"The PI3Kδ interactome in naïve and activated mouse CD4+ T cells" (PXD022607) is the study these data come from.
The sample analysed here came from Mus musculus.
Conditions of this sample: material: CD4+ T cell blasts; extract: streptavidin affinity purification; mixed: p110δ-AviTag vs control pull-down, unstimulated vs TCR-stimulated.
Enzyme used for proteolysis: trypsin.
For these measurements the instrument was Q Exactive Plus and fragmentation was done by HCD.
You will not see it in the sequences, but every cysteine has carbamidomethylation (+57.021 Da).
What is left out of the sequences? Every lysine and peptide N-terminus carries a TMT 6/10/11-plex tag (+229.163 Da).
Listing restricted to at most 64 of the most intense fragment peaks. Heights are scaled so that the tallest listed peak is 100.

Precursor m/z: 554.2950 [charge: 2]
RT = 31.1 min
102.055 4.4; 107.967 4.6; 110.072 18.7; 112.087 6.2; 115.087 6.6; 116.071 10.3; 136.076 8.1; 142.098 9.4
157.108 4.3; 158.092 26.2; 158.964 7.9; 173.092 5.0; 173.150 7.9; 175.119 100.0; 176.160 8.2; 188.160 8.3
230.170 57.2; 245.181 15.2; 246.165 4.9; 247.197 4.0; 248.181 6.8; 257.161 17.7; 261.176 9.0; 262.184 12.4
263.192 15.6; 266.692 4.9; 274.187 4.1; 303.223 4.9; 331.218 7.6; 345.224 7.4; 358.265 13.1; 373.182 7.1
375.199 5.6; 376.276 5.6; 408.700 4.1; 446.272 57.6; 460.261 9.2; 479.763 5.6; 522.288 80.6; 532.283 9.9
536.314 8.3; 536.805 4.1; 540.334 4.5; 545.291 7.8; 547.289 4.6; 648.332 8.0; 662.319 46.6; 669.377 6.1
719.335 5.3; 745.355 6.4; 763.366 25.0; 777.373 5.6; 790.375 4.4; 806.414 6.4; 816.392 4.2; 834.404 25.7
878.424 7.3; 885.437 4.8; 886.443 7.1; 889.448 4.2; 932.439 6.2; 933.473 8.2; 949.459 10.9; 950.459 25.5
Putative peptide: TESDTAVR (very strong)
PTMs: only the fixed ones | Elemental formula: C42[13C]4H79N12[15N]O18 | Calculated monoisotopic mass: 1106.5771 Da | Matched intensity: 54% | Cleavages seen: 7 of 7 | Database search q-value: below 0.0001 | Observed mass: 1106.575 Da | Order taken from the database: none
Ions assigned: 102.055 [Imm-E], 112.087 [Imm-R-17], 157.108 [y1-18], 158.092 [y1-17], 173.092 [internal-TA], 175.119 [y1], 230.170 [intact tag], 257.161 [y2-17], 274.187 [y2], 303.223 [a1], 331.218 [b1], 345.224 [y3], 446.272 [y4], 460.261 [b2], 545.291 [prec-18^2], 547.289 [b3], 648.332 [y6], 662.319 [b4], 745.355 [b5-18], 763.366 [b5], 777.373 [y7], 806.414 [a6], 816.392 [b6-18], 834.404 [b6], 933.473 [b7]